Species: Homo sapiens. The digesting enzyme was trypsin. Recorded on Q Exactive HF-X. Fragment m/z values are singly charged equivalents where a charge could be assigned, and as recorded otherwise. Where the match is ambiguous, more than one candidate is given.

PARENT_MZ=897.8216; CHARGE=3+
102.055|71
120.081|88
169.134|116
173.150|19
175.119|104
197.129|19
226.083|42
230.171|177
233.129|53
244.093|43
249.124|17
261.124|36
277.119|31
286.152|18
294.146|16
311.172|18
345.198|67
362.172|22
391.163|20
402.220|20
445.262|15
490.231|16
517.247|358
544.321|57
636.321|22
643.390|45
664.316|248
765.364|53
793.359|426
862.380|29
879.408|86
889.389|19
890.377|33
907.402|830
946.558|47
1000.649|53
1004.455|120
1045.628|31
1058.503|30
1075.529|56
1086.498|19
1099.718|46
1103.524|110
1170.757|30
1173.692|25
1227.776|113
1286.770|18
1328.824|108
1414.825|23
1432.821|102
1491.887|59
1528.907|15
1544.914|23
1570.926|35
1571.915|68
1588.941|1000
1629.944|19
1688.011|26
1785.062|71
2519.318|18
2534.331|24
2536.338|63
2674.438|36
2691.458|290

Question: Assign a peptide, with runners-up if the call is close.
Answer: [TMT6plex]-DGDFENPVPYTGAVK[TMT6plex]VGAIQR 99%

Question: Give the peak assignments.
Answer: y1 (175.119), y5 (544.321), y6 (643.390), y7 (1000.649), y8 (1099.718), y9 (1170.757), y10 (1227.776), y11 (1328.824), y12 (1491.887), y13 (1588.941), y14 (1688.011), y15 (1785.062), b1 (345.198), b2 (402.220), b3 (517.247), b4 (664.316), b5 (793.359), b6 (907.402), b7 (1004.455), b8 (1103.524), y2-NH3 (286.152), y13-H2O (1570.926), y13-NH3 (1571.915), b6-H2O (889.389), b6-NH3 (890.377), b8-NH3 (1086.498), a4 (636.321), a5 (765.364), a6 (879.408), a8 (1075.529), p (2691.458), int PV-CO (169.134), int PV (197.129), int EN-H2O (226.083), int PY-CO (233.129), int EN (244.093), int FE-CO (249.124), int PY (261.124), int FE (277.119), int NPV (311.172), int PYT (362.172), int FEN (391.163), int PYTGA (490.231), imm. E (102.055), imm. F (120.081), intact tag (230.171)